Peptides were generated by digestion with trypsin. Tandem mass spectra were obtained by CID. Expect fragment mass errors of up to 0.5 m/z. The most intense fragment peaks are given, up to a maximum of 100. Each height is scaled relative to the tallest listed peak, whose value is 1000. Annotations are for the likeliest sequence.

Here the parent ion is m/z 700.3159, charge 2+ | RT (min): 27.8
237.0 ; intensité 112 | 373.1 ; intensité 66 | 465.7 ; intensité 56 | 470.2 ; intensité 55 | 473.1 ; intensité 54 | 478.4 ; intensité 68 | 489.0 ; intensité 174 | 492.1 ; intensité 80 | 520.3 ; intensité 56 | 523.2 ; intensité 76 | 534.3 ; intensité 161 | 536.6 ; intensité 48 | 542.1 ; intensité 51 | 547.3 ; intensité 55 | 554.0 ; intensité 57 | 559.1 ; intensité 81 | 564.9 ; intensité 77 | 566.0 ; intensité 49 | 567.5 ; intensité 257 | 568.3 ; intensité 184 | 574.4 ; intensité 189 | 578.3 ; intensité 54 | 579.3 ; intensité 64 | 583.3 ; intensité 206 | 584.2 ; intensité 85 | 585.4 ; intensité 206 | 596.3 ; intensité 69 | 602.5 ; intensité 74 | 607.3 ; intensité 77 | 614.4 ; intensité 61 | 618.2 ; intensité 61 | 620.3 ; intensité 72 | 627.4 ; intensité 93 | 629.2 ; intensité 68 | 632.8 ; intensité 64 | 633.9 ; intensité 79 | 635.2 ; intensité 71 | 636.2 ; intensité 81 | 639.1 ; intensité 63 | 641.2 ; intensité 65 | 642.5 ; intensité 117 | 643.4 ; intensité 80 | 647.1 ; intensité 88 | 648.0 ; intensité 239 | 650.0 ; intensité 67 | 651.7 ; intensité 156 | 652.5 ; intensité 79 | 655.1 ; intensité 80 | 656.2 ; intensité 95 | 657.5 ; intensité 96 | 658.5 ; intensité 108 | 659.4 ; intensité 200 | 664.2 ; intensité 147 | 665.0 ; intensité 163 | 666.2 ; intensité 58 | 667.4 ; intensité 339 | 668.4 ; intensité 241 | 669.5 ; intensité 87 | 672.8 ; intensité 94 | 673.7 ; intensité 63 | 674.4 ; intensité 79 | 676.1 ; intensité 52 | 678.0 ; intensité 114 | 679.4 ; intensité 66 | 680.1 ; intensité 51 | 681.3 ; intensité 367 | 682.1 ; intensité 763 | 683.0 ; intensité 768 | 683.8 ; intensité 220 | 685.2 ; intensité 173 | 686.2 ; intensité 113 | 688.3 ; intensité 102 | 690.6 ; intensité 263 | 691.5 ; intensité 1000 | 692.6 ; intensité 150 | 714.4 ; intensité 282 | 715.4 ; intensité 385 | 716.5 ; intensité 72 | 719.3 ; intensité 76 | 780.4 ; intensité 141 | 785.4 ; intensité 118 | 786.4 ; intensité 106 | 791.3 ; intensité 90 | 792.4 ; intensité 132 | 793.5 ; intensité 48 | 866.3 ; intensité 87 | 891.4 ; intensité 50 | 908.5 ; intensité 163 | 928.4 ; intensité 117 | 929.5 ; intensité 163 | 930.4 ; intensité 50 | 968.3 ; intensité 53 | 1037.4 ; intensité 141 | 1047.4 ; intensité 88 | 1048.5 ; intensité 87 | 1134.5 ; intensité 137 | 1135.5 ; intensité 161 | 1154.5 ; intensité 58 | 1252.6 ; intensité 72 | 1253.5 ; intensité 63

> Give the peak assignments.
534.3,y5
681.3,y6
780.4,y7
908.5,y8
1037.4,y9
583.3,y10++
665.0,y11++
620.3,b5
719.3,b6
866.3,b7
1154.5,b10
891.4,y8-NH3
691.5,precursor-H2O++

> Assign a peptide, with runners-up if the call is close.
#1 AYQEQVM(+15.99)SNSAR | confident